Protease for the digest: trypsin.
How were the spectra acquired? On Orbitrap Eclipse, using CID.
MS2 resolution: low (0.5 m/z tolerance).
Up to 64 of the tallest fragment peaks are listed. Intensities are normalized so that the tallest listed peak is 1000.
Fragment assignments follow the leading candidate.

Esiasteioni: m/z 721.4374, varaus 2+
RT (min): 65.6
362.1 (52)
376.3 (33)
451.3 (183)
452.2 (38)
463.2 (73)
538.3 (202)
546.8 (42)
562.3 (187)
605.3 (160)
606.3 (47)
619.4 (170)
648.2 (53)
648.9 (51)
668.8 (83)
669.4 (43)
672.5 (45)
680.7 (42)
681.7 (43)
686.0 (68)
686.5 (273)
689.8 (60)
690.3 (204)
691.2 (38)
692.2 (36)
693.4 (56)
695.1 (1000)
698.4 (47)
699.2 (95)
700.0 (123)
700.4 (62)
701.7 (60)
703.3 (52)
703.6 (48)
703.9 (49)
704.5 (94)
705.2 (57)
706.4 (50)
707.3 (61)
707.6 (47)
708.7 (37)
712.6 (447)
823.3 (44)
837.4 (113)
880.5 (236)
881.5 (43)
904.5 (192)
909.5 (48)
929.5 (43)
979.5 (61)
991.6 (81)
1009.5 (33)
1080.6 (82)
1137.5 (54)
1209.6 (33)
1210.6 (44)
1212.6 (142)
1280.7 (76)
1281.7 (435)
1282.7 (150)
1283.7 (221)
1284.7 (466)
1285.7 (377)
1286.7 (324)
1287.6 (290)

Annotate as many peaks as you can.
| m/z | ion |
|---|---|
| 451.3 | y1 +K[TMTpro] |
| 538.3 | y2 +S |
| 880.5 | y5 +GVW |
| 979.5 | y6 +V |
| 1080.6 | y7 +T |
| 362.1 | b1 +[TMTpro]-G |
| 463.2 | b2 +T |
| 562.3 | b3 +V |
| 619.4 | b4 +G |
| 904.5 | b6 +VW |
| 991.6 | b7 +S |
| 712.6 | parent-H2O 2+ |
| 452.2 | y1 iso1 |
| 881.5 | y5 iso1 |

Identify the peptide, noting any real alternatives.
[TMTpro]-GTVGVWSK[TMTpro]
Confidence: 99%

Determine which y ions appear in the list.
y1, y2, y5, y6 and y7.

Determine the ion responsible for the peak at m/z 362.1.
The peak at m/z 362.1 comes from b1, that is, the first residue (G), charge 1+.